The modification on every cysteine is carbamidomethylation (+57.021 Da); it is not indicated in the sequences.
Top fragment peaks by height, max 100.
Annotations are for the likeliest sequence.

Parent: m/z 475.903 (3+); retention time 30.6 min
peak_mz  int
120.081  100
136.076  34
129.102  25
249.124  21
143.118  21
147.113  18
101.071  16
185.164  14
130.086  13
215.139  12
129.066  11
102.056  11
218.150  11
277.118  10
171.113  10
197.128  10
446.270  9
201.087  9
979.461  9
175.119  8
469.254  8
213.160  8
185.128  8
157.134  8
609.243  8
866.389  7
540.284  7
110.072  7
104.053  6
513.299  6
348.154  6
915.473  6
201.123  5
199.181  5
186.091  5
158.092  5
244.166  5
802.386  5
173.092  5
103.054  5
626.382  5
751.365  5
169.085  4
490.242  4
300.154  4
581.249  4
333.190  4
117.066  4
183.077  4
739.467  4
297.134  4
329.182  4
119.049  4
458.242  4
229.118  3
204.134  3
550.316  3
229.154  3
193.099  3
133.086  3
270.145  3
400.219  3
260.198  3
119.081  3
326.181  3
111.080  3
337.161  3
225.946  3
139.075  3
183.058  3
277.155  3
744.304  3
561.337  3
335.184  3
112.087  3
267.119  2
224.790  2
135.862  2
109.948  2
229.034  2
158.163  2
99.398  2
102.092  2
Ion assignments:
147.11,y1
218.15,y2
751.37,y6
866.39,y7
490.24,y8^2
277.12,b2
348.15,b3
129.10,y1-H2O
130.09,y1-NH3
201.12,y2-NH3
329.18,y3-H2O
915.47,y8-CH4SO
458.24,y8-CH4SO^2
249.12,a2
300.15,internal EAV
102.06,E immonium
104.05,M immonium
120.08,F immonium
Leading candidate: FEAVLDEM(+15.99)KEAK (0.99)
PTMs: oxidation on M8
Calculated mass: 1424.6857 Da
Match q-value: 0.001
Order taken from the database: F1-E2, E7-E10

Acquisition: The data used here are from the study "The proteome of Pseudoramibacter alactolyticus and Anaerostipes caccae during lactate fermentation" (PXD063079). The study's record names Anaerostipes caccae and Pseudoramibacter alactolyticus. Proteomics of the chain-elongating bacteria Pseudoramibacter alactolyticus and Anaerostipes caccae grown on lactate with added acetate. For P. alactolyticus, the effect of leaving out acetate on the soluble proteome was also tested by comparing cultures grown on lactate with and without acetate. Recorded for this sample: material: cells; time: mid-exponential phase. The proteins had been digested by trypsin. Fragment spectra were generated by HCD and measured on Q Exactive.